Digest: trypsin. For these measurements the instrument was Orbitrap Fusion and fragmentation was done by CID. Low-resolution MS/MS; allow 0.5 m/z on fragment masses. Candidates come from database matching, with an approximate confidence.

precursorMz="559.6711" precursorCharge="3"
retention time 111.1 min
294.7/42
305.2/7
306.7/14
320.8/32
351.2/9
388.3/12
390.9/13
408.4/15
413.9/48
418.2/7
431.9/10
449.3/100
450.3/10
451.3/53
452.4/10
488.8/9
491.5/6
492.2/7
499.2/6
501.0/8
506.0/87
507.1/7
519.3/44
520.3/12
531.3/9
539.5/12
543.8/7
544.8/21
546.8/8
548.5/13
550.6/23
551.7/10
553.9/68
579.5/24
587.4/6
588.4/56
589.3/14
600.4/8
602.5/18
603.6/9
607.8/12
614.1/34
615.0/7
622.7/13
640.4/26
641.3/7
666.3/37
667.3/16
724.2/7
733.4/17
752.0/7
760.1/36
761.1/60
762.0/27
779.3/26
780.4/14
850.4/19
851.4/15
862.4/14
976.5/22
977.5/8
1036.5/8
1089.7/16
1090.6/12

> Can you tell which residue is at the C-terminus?
The residue is lysine (K).

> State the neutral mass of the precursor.
Subtract 1.00728 from the m/z and multiply the result by 3: 1675.991 Da.

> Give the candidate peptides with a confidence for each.
[TMTpro]-LLAMENIHK[TMTpro]
Est. probability: 99%
Alternatives: n/a

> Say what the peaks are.
553.9	p-H2O 3+
588.4	y_2
451.3	y_1
294.7	y_2 2+
614.1	b_8 2+
976.5	b_6
602.5	b_3
733.4	b_4
1089.7	b_7
408.4	y_4 2+
589.3	y_2 13C
862.4	b_5
1090.6	b_7 13C
452.4	y_1 13C
431.9	b_5 2+
603.6	b_3 13C
488.8	b_6 2+
531.3	b_2
977.5	b_6 13C
418.2	b_1

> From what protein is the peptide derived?
Ninein (NIN, Q8N4C6), residues 987 to 995.

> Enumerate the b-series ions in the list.
b1, b2, b3, b4, b5, b6, b7 and b8.